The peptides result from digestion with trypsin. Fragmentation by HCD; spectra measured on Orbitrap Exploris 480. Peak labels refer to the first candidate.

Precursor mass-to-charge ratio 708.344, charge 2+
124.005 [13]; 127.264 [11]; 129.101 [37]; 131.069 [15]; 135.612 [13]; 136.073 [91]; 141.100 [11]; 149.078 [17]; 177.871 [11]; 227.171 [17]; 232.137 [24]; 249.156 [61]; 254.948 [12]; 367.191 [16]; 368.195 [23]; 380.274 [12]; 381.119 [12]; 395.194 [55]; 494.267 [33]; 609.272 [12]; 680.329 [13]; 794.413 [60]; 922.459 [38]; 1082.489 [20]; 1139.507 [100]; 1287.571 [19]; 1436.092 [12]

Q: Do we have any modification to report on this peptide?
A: Modified: yes (carbamidomethylation on C4).

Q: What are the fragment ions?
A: 136.07 Y immonium | 232.14 y2+ | 249.16 a2+ | 381.12 int(YGC[Carbamidomethyl]) | 395.19 y3+ | 494.27 y4+ | 794.41 y7+ | 922.46 y8+ | 1082.49 y9+ | 1139.51 y10+

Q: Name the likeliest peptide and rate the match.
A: LYGC[Carbamidomethyl]QSNVVYGR
Match confidence: 99%

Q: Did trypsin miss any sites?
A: There are none.

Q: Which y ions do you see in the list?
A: y2, y3, y4, y7, y8, y9 and y10.

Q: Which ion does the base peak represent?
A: m/z 1139.507 is y10+: the last 10 residues (GCQSNVVYGR), charge 1+.